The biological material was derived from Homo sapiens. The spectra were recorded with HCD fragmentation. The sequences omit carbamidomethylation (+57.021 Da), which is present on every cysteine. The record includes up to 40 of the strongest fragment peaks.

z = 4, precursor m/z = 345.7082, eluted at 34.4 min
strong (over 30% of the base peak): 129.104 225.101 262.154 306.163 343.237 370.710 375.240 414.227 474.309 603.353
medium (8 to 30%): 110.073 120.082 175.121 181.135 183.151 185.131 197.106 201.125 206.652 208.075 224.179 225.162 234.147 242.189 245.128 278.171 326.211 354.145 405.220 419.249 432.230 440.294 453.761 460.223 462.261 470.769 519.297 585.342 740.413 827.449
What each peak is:
* 175.12 = y1+
* 262.15 = y2+
* 375.24 = y3+
* 474.31 = y4+
* 603.35 = y5+
* 740.41 = y6+
* 370.71 = y6++
* 827.45 = y7+
* 414.23 = y7++
* 470.77 = y8++
* 519.30 = y9++
* 242.19 = b2+
* 343.24 = b3+
* 440.29 = b4+
* 453.76 = b8++
* 245.13 = y2-NH3+
* 585.34 = y5-H2O+
* 405.22 = y7-H2O++
* 224.18 = b2-H2O+
* 225.16 = b2-NH3+
* 326.21 = b3-NH3+
* 197.11 = int SH-CO
* 201.13 = int LS
* 225.10 = int SH
* 354.15 = int SHE
* 110.07 = imm(H)
Rank 1: KLTPLSHEVISR (99%)
Mods: none; Chemical formula: C61H106N18O18; Theoretical neutral mass: 1378.7932 Da; Matched intensity: 74%; Order taken from the database: K1-L2